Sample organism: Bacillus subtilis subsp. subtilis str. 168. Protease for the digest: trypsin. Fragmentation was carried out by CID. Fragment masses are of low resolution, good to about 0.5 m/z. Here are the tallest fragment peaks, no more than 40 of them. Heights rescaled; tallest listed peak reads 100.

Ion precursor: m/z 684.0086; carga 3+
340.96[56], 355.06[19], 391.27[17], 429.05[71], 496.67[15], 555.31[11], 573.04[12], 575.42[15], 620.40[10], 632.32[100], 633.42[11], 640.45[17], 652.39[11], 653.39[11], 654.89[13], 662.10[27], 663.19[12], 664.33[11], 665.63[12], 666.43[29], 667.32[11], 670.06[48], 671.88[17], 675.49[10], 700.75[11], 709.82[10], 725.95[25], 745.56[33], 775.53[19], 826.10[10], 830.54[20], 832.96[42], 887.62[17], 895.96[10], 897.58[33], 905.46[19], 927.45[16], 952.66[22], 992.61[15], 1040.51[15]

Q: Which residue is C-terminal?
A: Lysine, i.e. K.

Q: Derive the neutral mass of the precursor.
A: 2049.004 Da, obtained as 3 × (m/z − 1.00728).

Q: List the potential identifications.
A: {"EFSRFYDLSC(cam)LGAIMIK": 0.99}

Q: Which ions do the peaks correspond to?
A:
632.32  y(6)
745.56  y(7)
952.66  b(16)²⁺
830.54  b(14)²⁺ or b(6)
905.46  y(8)
391.27  y(3)
927.45  b(7)-H2O
992.61  y(9)
1040.51  b(8)-H2O
575.42  y(5)
496.67  y(9)²⁺
653.39  b(10)²⁺
633.42  y(6) M+1
709.82  b(11)²⁺
895.96  b(15)²⁺

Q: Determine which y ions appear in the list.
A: y3, y5, y6, y7, y8 and y9.

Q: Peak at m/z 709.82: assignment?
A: At m/z 709.82 the ion is b(11)²⁺, which denotes the first 11 residues (EFSRFYDLSCL), charge 2+.

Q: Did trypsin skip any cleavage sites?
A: Missed cleavage count: 1; located after R4.

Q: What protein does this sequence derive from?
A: Dihydroorotate dehydrogenase B (NAD(+)), catalytic subunit (pyrD, P25996), residues 27 to 43.